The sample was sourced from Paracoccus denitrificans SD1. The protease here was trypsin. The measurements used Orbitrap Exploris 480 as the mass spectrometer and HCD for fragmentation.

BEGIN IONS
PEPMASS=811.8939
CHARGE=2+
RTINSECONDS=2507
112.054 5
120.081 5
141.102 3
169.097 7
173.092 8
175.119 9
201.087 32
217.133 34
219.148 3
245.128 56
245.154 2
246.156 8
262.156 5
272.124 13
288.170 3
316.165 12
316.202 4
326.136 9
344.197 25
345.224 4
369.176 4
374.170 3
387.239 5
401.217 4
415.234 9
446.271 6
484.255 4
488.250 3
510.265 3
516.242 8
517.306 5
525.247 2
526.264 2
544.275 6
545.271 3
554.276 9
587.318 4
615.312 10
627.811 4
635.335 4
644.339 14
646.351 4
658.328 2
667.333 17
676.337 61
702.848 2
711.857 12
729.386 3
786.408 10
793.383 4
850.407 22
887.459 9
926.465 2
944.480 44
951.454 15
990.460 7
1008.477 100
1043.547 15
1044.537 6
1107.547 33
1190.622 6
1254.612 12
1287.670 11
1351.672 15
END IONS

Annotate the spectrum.
y1 at 175.119 | y2 at 246.156 | y3 at 345.224 | y4 at 446.271 | y5 at 517.306 | y6 at 646.351 | y7 at 793.383 | y8 at 850.407 | y9 at 951.454 | y10 at 1008.477 | y11 at 1107.547 | y11++ at 554.276 | y12 at 1254.612 | y12++ at 627.811 | y13 at 1351.672 | y13++ at 676.337 | y14++ at 711.857 | b2 at 201.087 | b3 at 272.124 | b4 at 369.176 | b5 at 516.242 | b6 at 615.312 | y7-CH4SO at 729.386 | y8-CH4SO at 786.408 | y9-CH4SO at 887.459 | y10-CH4SO at 944.480 | y10-H2O at 990.460 | y11-CH4SO at 1043.547 | y11-H2O++ at 545.271 | y12-CH4SO at 1190.622 | y13-CH4SO at 1287.670 | y13-CH4SO++ at 644.339 | y13-H2O++ at 667.333 | y14-H2O++ at 702.848 | a2 at 173.092 | a5 at 488.250 | a6 at 587.318 | internal-AP-CO at 141.102 | internal-AP at 169.097 | internal-PF-CO at 217.133 | internal-PF at 245.128 | internal-APF at 316.165 | internal-PFV at 344.197 | internal-PFVG at 401.217 | internal-APFV at 415.234 | F immonium at 120.081

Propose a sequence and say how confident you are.
AEAPFVGTGM(ox)EATVAR - very strong, 99%